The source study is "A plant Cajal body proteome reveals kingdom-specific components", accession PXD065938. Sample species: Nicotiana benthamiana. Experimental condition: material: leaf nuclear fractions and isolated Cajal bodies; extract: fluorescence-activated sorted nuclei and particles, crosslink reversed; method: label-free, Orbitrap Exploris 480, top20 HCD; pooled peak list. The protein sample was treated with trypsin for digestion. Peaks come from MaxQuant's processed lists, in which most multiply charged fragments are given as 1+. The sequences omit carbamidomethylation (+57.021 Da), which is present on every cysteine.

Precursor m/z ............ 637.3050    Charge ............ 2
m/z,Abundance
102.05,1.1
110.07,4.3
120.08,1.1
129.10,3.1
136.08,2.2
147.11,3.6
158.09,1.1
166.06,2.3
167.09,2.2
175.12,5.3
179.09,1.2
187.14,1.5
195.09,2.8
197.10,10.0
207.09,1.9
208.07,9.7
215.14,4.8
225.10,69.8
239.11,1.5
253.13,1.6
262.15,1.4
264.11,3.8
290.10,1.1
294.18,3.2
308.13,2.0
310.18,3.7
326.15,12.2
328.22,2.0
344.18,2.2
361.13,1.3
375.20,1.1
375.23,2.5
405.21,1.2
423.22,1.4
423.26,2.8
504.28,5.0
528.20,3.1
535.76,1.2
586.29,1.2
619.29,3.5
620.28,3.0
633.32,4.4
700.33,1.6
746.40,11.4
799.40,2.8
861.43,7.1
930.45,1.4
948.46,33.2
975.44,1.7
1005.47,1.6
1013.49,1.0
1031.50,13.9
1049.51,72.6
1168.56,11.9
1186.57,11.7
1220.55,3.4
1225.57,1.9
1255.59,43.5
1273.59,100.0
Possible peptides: {"SHTSDLEEISR": "firm, 99%"}
Modifications: none
Molecular formula: C51H84N16O22
Monoisotopic mass: 1272.5946 Da
Share of listed intensity explained: 76%
Bonds covered: 10 of 10
Source protein: Photosystem I P700 chlorophyll a apoprotein A1 (psaA, Q3C1H8)
Position in protein: 58-68
Specificity: one end was not made by the enzyme
Stretches of unproven order: none
Peaks accounted for:
m/z 175.12: y1
m/z 262.15: y2
m/z 375.23: y3
m/z 504.28: y4
m/z 633.32: y5
m/z 746.40: y6
m/z 861.43: y7
m/z 948.46: y8
m/z 1049.51: y9
m/z 1186.57: y10
m/z 225.10: b2
m/z 326.15: b3
m/z 528.20: b5
m/z 158.09: y1-NH3
m/z 930.45: y8-H2O
m/z 1031.50: y9-H2O
m/z 1168.56: y10-H2O
m/z 207.09: b2-H2O
m/z 308.13: b3-H2O
m/z 197.10: a2
m/z 1273.59: parent
m/z 239.11: int. HT
m/z 102.05: imm(E)
m/z 110.07: imm(H)